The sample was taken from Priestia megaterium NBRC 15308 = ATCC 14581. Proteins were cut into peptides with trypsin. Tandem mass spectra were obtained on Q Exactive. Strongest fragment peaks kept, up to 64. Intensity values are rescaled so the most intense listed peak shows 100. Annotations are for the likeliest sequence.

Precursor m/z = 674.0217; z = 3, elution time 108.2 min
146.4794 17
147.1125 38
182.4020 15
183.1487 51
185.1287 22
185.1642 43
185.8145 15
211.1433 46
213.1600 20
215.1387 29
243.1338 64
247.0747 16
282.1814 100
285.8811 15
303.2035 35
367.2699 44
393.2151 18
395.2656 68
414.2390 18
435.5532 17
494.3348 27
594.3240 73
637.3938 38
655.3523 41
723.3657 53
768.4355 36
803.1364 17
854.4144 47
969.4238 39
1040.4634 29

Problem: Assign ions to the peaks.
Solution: 147.11 is y1 +K, 303.20 is y3 +GV, 594.32 is y5 +YQ, 723.37 is y6 +E, 854.41 is y7 +M, 969.42 is y8 +D, 1040.46 is y9 +A, 243.13 is b2 +LE, 655.35 is b6, 768.44 is b7 +I, 414.24 is y4-NH3, 215.14 is a2, 183.15 is int. PL-CO, 185.13 is int. LA, 185.16 is int. IV-CO, 211.14 is int. PL, 213.16 is int. IV, 247.07 is int. DM, 282.18 is int. PLA, 395.27 is int. PLAI, 494.33 is int. PLAIV

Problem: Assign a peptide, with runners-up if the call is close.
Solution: LEMPLAIVLADMEYQGVK (0.99)

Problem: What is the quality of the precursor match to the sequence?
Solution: m/z (calc) = 674.0213; error = +0.6 ppm.

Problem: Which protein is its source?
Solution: DNA polymerase I (polA, A0A0B6AR00), residues 476 to 493.

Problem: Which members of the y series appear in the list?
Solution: y1, y3, y5, y6, y7, y8 and y9.

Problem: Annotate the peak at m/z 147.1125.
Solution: The peak at m/z 147.1125 is y1: the last residue (K), charge 1+.